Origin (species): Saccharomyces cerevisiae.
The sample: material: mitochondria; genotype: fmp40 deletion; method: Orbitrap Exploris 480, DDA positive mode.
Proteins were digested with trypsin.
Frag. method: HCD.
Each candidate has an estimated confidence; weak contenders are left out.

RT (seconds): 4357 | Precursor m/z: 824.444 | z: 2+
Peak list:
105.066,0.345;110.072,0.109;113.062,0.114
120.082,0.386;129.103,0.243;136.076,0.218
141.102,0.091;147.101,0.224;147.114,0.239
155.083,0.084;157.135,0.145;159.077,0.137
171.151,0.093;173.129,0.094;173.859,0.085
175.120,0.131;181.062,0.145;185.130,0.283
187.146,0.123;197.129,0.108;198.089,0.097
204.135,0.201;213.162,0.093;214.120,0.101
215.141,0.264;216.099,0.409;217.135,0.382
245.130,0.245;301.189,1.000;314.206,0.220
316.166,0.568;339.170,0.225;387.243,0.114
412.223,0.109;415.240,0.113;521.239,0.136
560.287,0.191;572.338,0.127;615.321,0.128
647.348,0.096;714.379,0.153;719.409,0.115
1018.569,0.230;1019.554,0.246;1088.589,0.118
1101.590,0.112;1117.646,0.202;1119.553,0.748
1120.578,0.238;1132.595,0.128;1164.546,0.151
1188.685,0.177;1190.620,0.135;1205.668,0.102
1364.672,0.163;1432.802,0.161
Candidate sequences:
  SQPFAVAEVFTGIPGK [firm]
Mods: none; Share of listed intensity explained: 38%; Cleavages seen: 9 of 15; Protein: ATP synthase subunit beta, mitochondrial (ATP2, P00830); Position in protein: 448-463; Protein's organism: Saccharomyces cerevisiae; Measured neutral mass: 1646.873 Da
Ion assignments: imm. F 120.08; y1-18 129.10; y1 147.11; b2-18 198.09; y2 204.14; b2 216.10; y3 301.19; int PFA 316.17; y6 572.34; int PFAVAE 615.32; y7 719.41; y10 1018.57; y11 1117.65; y12 1188.69; y14 1432.80